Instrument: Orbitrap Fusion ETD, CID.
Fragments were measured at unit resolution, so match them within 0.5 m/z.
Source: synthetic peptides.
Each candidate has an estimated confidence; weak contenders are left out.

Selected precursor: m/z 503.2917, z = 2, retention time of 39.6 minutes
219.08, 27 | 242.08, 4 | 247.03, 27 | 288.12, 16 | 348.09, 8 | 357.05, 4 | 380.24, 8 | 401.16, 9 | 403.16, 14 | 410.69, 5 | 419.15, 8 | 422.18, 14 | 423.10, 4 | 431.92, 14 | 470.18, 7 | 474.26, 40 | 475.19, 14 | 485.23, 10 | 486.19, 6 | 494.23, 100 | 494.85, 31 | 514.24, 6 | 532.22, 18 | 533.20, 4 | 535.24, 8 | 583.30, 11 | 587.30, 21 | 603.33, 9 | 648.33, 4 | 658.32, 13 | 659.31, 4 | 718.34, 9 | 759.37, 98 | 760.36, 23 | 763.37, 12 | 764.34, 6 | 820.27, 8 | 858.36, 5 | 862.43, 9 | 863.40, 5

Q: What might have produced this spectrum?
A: FVTALADLR - near certain

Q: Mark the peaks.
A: 288.12 [y2] | 403.16 [y3] | 474.26 [y4] | 587.30 [y5] | 658.32 [y6] | 759.37 [y7] | 380.24 [y7 2+] | 858.36 [y8] | 247.03 [b2] | 348.09 [b3] | 419.15 [b4] | 532.22 [b5] | 603.33 [b6] | 718.34 [b7] | 401.16 [b4-H2O] | 514.24 [b5-H2O] | 219.08 [a2] | 494.23 [parent-H2O 2+] | 475.19 [y4 isotope] | 533.20 [b5 isotope] | 659.31 [y6 isotope] | 760.36 [y7 isotope]

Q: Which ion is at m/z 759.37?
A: m/z 759.37, ion y7, the last 7 residues (TALADLR), charge 1+.

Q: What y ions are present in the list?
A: y2, y3, y4, y5, y6, y7 and y8.

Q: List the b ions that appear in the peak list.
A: b2, b3, b4, b5, b6 and b7.